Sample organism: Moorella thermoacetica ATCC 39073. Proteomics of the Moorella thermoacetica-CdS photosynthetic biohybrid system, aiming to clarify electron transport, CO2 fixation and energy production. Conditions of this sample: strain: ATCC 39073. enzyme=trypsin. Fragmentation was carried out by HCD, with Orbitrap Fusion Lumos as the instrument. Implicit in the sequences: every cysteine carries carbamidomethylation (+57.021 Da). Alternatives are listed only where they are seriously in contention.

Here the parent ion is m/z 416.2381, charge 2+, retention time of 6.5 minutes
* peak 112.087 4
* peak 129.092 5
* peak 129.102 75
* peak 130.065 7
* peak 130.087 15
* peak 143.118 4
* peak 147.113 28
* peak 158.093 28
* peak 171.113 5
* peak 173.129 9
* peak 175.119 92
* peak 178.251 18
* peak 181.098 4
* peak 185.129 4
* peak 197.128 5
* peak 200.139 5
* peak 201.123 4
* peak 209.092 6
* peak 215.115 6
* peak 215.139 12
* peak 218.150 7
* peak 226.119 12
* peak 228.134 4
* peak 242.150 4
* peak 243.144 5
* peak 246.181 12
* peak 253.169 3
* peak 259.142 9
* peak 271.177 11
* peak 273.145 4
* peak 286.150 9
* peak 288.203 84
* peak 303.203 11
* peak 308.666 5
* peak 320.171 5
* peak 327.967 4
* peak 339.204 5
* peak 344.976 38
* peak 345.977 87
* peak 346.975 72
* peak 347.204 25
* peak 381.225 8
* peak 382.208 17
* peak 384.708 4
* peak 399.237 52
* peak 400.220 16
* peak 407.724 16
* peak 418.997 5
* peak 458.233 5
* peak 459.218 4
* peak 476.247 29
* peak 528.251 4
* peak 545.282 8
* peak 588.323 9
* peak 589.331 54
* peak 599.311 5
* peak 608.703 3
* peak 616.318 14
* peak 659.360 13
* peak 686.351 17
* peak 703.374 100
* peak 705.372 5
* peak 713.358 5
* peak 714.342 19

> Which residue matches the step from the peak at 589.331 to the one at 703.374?
Gap: 114.043 | Match: asparagine (N) | Residue mass: 114.043

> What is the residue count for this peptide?
Residue count: 7.

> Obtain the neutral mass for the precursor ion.
The neutral mass is 830.462 Da, from (m/z − 1.00728) × 2.

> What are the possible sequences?
KNLEATR (very high)

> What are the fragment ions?
112.087 [imm. R-NH3] | 158.093 [y1-NH3] | 175.119 [y1] | 226.119 [b2-NH3] | 243.144 [b2] | 259.142 [y2-NH3] | 339.204 [b3-NH3] | 347.204 [y3] | 407.724 [prec-NH3++] | 458.233 [y4-H2O] | 459.218 [y4-NH3] | 476.247 [y4] | 589.331 [y5] | 686.351 [y6-NH3] | 703.374 [y6]

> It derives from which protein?
Outer membrane protein-like protein (Moth_2342, Q2RG11), residues 68 to 74.

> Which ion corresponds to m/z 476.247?
The ion y4 accounts for m/z 476.247: the last 4 residues (EATR), charge 1+.